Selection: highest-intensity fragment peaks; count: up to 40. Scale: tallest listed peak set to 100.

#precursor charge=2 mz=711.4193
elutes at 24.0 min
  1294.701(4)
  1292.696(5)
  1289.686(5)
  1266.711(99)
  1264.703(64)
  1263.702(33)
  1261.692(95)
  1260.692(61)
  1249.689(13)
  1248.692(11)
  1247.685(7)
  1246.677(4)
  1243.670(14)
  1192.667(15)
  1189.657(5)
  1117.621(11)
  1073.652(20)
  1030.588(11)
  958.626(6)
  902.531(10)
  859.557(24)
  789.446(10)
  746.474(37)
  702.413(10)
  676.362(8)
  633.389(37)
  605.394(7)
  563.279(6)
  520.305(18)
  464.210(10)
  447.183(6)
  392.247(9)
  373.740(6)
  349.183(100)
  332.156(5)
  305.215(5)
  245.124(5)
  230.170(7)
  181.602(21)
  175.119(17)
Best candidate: [TMTpro]-SQLLLVDSSR
Confidence: 99%
Mods: a TMTpro tag on the N-terminus
Precursor error: +2.1 ppm
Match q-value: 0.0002
Species: Mus musculus
Order not shown by the fragments: none
Fragment annotation: 175.119 y1 | 245.124 y2-NH3 | 305.215 tag ion | 332.156 y3-NH3 | 349.183 y3 | 392.247 b1 | 447.183 y4-NH3 | 464.210 y4 | 520.305 b2 | 563.279 y5 | 605.394 a3 | 633.389 b3 | 676.362 y6 | 702.413 precursor-H2O++ | 746.474 b4 | 789.446 y7 | 859.557 b5 | 902.531 y8 | 958.626 b6 | 1030.588 y9 | 1073.652 b7

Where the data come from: The origin of the sample is Mus musculus. Conditions of this sample: multiplex: pooled TMTpro-16plex channels of mixed experimental conditions. Digestion enzyme: trypsin. Which instrument and fragmentation? Orbitrap Eclipse and HCD.